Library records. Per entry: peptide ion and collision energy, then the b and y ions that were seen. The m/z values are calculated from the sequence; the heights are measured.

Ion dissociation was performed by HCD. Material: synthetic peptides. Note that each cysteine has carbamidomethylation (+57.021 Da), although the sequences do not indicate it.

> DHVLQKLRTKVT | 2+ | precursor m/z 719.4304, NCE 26
253.093 20 b2
352.162 30 b3
610.367 60 b10++
659.901 100 b11++
661.917 50 y11++
973.615 10 y8
1086.699 20 y9

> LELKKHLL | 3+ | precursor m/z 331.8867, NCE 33
132.102 97 y1
243.134 46 b2
245.186 68 y2
319.721 28 y5++
375.237 63 b6++
382.245 100 y3
431.779 56 b7++
440.784 14 y7++
510.340 54 y4
638.435 91 y5
749.467 19 b6
751.519 12 y6

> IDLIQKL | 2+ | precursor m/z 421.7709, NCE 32
132.102 20 y1
229.118 100 b2
260.197 89 y2
342.202 51 b3
388.255 41 y3
501.340 31 y4
614.424 39 y5
711.440 8 b6
729.451 71 y6

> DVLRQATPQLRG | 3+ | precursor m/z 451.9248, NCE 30
215.103 7 b2
285.672 22 y5++
306.677 2 b5++
342.195 2 b6++
345.224 5 y3
392.719 2 b7++
473.283 10 y4
484.288 3 b4
513.794 4 y9++
570.336 100 y5
612.346 6 b5
671.383 3 y6
683.383 12 b6
784.431 5 b7

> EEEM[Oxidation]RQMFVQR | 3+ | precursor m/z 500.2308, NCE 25
175.119 8 y1
201.627 5 y3++
259.092 8 b2
275.161 8 y4++
303.178 36 y2
340.681 2 y5++
402.246 74 y3
410.169 2 b6++
482.761 24 y7++
549.314 98 y4
556.279 72 y8++
620.800 100 y9++
680.355 15 y5
685.321 13 y10++
808.413 2 y6

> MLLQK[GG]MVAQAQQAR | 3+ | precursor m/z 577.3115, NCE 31
175.119 13 y1
245.132 52 b2
246.156 9 y2
251.640 2 y4++
287.159 2 y5++
351.188 4 y6++
358.216 11 b3
364.710 2 b5++
374.215 18 y3
386.707 3 y7++
430.230 2 b6++
479.764 2 b7++
486.274 6 b4
501.761 1 y9++
502.273 44 y4
515.283 1 b8++
573.310 86 y5
579.312 2 b9++
614.831 3 b10++
622.830 29 y10++
678.860 13 b11++
686.859 13 y11++
701.369 63 y6
728.412 11 b5
743.401 30 y12++
772.406 100 y7
799.943 6 y13++
859.453 15 b6
871.474 38 y8
958.521 6 b7
1002.515 27 y9
1029.558 3 b8
1244.653 9 y10

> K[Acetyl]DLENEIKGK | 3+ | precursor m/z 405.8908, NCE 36
147.113 20 y1
204.134 93 y2
286.140 95 b2
332.229 100 y3
344.703 5 y6++
399.224 70 b3
445.313 36 y4
528.266 15 b4
574.356 12 y5
642.309 5 b5
688.399 23 y6
817.441 22 y7